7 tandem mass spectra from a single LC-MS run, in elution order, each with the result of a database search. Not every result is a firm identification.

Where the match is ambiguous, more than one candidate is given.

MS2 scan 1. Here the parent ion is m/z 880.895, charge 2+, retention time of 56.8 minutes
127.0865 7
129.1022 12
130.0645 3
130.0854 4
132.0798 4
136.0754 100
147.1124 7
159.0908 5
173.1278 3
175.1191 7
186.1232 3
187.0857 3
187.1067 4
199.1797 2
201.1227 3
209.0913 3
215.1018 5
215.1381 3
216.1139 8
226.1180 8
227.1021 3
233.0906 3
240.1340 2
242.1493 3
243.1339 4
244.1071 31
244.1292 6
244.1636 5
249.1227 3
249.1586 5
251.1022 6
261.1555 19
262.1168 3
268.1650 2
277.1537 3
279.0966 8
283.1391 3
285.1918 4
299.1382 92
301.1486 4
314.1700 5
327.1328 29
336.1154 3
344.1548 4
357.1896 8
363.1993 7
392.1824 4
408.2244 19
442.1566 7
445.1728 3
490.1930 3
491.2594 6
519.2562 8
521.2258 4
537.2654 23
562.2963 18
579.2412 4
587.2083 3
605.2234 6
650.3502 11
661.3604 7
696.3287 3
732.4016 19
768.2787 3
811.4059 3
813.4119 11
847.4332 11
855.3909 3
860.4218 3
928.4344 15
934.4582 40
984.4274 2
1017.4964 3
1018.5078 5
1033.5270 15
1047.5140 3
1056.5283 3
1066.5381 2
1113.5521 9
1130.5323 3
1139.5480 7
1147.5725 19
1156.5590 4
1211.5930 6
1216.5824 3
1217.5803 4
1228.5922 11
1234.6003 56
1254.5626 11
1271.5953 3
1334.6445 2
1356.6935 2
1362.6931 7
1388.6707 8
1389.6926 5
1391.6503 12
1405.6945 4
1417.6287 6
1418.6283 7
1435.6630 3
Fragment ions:
129.1022,y1-H2O
130.0854,y1-NH3
136.0754,imm. Y
147.1124,y1
215.1381,int IE-CO
243.1339,int IE
244.1292,y2-NH3
249.1586,int YI-CO
251.1022,int YD-CO
261.1555,y2
262.1168,int FN
277.1537,int YI
279.0966,int YD
299.1382,a2
327.1328,b2
336.1154,int YDG
344.1548,int DGK(carb)
392.1824,int DYI
408.2244,y3
442.1566,int YYD
490.1930,b3
519.2562,y4-H2O
521.2258,int DYIE
537.2654,y4
587.2083,b4-H2O
605.2234,b4
650.3502,y5
813.4119,y6
928.4344,y7
1156.5590,y9
1254.5626,y10-NH3
1271.5953,y10
1417.6287,y11-NH3
1418.6283,y11-NH3 13C
Best hit: YYYDGK(carb)DYIEFNK
ID confidence: fairly confident
Intensity explained: 49%
From protein: Zinc-alpha-2-glycoprotein (AZGP1, P25311)

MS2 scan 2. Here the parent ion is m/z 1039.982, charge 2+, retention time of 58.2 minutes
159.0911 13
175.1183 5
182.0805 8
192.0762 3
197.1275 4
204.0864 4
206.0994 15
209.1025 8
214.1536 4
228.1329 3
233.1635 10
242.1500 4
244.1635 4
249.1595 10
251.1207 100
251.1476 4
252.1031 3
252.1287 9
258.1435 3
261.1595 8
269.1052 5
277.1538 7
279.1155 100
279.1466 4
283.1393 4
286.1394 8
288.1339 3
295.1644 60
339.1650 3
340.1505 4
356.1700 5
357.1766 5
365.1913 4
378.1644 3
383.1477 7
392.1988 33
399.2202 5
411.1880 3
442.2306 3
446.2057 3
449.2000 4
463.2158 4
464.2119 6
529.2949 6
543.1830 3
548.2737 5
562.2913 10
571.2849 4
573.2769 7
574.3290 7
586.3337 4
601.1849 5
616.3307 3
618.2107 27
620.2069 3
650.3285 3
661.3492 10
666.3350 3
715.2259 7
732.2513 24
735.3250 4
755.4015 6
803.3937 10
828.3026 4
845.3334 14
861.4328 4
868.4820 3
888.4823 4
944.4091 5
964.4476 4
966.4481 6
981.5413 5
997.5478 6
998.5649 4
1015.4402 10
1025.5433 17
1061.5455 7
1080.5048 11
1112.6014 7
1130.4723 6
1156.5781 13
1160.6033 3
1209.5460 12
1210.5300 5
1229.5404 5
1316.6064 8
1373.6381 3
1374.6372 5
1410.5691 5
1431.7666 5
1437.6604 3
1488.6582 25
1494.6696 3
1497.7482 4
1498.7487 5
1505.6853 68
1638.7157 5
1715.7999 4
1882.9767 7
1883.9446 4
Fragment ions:
249.1595,a2
277.1538,b2
562.2913,b5
661.3492,b6
735.3250,b13-H2O^2+
888.4823,b8
997.5478,a9
1025.5433,b9
1156.5781,b10
1316.6064,b11
1373.6381,b12
1374.6372,b12 13C
Best hit: IYVDAVINHMC(cam)GNAVSAGTS
ID confidence: tentative

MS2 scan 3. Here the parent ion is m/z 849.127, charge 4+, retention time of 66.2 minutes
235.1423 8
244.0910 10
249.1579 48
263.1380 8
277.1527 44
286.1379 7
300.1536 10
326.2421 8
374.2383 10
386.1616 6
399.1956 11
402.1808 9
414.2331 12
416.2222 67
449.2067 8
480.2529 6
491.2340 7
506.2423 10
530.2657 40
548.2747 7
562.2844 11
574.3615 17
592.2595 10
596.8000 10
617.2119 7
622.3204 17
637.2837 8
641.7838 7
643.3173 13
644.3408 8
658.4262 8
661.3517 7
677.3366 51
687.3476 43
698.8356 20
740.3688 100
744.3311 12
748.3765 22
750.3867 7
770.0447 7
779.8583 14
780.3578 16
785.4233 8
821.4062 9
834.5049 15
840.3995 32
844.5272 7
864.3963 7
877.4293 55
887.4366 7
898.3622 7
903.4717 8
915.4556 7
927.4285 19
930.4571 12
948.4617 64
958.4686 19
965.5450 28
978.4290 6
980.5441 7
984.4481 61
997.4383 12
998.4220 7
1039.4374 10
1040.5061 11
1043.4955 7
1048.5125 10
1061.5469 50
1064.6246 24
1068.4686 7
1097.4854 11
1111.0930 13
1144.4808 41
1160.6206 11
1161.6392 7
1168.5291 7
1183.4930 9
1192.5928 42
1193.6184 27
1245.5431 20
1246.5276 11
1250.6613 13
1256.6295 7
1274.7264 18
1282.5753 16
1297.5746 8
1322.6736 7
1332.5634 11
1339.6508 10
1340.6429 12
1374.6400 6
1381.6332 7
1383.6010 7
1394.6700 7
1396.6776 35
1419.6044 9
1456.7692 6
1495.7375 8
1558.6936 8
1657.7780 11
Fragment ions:
249.1579,a2
277.1527,b2
286.1379,int VDA
399.1956,y4-NH3
416.2222,y4
530.2657,y5
562.2844,b5
661.3517,b6
677.3366,y6
744.3311,b13^2+
779.8583,b14^2+
780.3578,b14^2+ 13C
840.3995,y7
864.3963,b16-NH3^2+
927.4285,y8
984.4481,y9
1144.4808,y10
1245.5431,y11
1332.5634,y12
1419.6044,y13
1558.6936,b14
1657.7780,b15
Best hit: IYVDAVINHMC(cam)GNAVSAGTSSTC(cam)GSYFNPGSR as its M+1 isotope
ID confidence: doubtful
Other candidates: IYVDAVINHMC(cam)GN(deam)AVSAGTSSTC(cam)GSYFNPGSR (doubtful); IYVDAVIN(deam)HMC(cam)GNAVSAGTSSTC(cam)GSYFNPGSR (doubtful)

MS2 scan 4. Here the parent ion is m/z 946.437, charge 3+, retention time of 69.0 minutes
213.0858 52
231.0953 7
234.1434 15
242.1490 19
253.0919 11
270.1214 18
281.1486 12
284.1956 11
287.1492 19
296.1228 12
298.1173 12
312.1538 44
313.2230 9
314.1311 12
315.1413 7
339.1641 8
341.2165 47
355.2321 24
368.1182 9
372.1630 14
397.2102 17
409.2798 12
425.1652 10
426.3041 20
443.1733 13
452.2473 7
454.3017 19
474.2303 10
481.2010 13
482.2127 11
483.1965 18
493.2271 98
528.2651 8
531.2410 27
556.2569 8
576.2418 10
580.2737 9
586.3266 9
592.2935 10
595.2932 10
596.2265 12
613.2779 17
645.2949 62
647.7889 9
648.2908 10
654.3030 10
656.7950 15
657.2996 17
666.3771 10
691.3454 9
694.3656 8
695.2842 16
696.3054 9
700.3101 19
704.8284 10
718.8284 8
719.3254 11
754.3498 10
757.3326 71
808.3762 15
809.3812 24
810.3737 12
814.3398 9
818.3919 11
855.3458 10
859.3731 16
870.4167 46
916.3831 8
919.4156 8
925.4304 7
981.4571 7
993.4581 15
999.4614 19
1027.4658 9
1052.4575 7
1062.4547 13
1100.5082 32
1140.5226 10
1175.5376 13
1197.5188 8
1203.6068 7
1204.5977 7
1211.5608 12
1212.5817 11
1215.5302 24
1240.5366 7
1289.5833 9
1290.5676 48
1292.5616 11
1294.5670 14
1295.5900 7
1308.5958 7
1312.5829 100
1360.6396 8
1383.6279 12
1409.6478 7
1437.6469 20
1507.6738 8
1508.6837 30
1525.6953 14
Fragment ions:
213.0858,int PD
231.0953,int TE
234.1434,y2
242.1490,int QI
253.0919,int DH
287.1492,a2
296.1228,int PDT-H2O
298.1173,b2-NH3
314.1311,int PDT
315.1413,b2
341.2165,int QIV
368.1182,int DHD
372.1630,b3
397.2102,y3
443.1733,int PDTE
481.2010,int DHDL
482.2127,b4-H2O
483.1965,b4-NH3
531.2410,b9-H2O^2+
556.2569,int PDTEL
595.2932,b5-H2O
613.2779,y5
645.2949,b11-H2O^2+
647.7889,y12-H2O^2+
648.2908,y12-NH3^2+
654.3030,b11^2+
656.7950,y12^2+
657.2996,y12^2+ 13C
694.3656,b6-H2O
700.3101,y6
718.8284,b12-H2O^2+
719.3254,b12-NH3^2+
754.3498,b13-H2O^2+
757.3326,y7
809.3812,b7-H2O
810.3737,b7-NH3
870.4167,y8
981.4571,y9-H2O
999.4614,y9
1062.4547,b9-NH3
1100.5082,y10
1175.5376,b10-NH3
1197.5188,y11-H2O
1215.5302,y11
1289.5833,b11-H2O
1290.5676,b11-NH3
1294.5670,y12-H2O
1312.5829,y12
1383.6279,y13
1437.6469,b12-NH3
1507.6738,b13-H2O
1508.6837,b13-NH3
1525.6953,b13
Best hit: QWGQIVDHDLDFAPDTELGSSEYSK
ID confidence: confident
Intensity explained: 63%
From protein: Lactoperoxidase (LPO, P22079)

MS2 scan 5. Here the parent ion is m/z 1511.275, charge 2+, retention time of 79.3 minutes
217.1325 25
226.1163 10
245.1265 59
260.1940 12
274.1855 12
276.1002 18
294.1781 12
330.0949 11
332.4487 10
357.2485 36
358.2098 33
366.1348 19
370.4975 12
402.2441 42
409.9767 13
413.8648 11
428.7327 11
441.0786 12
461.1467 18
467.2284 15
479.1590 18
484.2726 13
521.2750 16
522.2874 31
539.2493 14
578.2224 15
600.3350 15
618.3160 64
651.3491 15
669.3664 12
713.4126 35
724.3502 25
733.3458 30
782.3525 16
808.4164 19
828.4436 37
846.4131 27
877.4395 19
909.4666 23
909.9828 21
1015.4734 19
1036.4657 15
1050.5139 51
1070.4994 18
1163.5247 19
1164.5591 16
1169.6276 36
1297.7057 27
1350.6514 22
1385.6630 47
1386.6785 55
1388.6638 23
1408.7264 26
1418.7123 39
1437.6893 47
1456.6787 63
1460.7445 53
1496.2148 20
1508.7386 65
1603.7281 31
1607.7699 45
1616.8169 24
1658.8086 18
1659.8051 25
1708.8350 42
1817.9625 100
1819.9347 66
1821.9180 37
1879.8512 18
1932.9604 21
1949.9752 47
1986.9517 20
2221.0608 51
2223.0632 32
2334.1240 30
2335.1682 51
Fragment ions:
274.1855,y2
402.2441,y3
618.3160,y5
733.3458,y6
846.4131,y16-NH3^2+
1050.5139,y9
1350.6514,y12
1437.6893,y13
1508.7386,y14
1708.8350,y16
1821.9180,y17
1932.9604,y18-NH3
1949.9752,y18
Best hit: LQGTTSVLGDVQLTVASSNVGFIDTDQVR as its M+1 isotope
ID confidence: tentative
Other candidates: LQ(deam)GTTSVLGDVQLTVASSNVGFIDTDQVR (doubtful); LQGTTSVLGDVQ(deam)LTVASSNVGFIDTDQVR (doubtful)
From protein: BPI fold-containing family B member 2 (BPIFB2, Q8N4F0)

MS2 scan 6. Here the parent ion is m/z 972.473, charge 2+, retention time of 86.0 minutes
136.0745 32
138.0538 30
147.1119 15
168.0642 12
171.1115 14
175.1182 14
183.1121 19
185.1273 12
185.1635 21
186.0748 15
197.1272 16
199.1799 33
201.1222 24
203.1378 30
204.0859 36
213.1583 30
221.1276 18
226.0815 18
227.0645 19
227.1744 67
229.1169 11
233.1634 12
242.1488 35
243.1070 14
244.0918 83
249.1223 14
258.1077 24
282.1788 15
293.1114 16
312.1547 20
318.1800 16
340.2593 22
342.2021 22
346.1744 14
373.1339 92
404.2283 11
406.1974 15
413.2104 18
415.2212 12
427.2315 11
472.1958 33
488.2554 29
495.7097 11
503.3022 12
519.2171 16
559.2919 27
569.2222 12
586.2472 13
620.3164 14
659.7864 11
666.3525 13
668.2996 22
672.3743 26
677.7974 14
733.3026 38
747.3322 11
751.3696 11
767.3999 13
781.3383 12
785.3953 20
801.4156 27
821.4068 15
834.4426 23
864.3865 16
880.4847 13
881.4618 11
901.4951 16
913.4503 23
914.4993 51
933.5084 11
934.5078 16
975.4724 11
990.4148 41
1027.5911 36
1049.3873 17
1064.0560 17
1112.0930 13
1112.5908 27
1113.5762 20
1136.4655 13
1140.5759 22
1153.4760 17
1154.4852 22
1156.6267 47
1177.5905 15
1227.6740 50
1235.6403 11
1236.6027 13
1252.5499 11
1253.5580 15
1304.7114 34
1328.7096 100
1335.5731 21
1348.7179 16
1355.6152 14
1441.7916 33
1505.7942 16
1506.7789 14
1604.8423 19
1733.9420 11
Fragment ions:
136.0745,imm. Y
185.1273,y2-H2O
203.1378,y2
226.0815,b2-H2O
227.0645,b2-NH3
242.1488,int LGA
244.0918,b2
318.1800,int FLG
373.1339,b3
472.1958,b4
519.2171,int NFQE
569.2222,b5-NH3
586.2472,b5
733.3026,b6
990.4148,b8
1136.4655,b9-NH3
1153.4760,b9
1154.4852,b9 13C
1252.5499,b10
1253.5580,b10 13C
1335.5731,b11-H2O
Best hit: DQEVNFQEYVTFLGALA
ID confidence: confident
Intensity explained: 26%
From protein: Protein S100-A6 (S100A6, P06703)

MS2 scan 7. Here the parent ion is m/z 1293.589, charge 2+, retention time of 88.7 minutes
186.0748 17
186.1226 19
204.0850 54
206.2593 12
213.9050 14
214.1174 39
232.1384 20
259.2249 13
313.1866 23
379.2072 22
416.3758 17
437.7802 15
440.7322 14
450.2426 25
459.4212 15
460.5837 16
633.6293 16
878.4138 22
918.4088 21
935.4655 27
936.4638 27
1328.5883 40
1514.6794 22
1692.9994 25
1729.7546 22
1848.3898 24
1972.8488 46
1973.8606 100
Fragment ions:
186.1226,a2
214.1174,b2
232.1384,y2
313.1866,b3
379.2072,y3
450.2426,y4
935.4655,y9
936.4638,y9 13C
1328.5883,y12
1514.6794,y13
1729.7546,y15
1973.8606,y17
Best hit: NVVDGQPFTNWYDN(deam)GSNQVAFGR
ID confidence: fairly confident
Intensity explained: 53%

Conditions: Sample source (organism): Homo sapiens. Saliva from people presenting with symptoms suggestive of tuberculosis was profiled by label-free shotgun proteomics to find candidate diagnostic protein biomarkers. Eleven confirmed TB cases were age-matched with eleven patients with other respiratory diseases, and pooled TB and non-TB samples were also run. Sample conditions: material: saliva. Proteolysis was carried out with trypsin. The mass spectrometer used was Q Exactive, with HCD as the fragmentation method.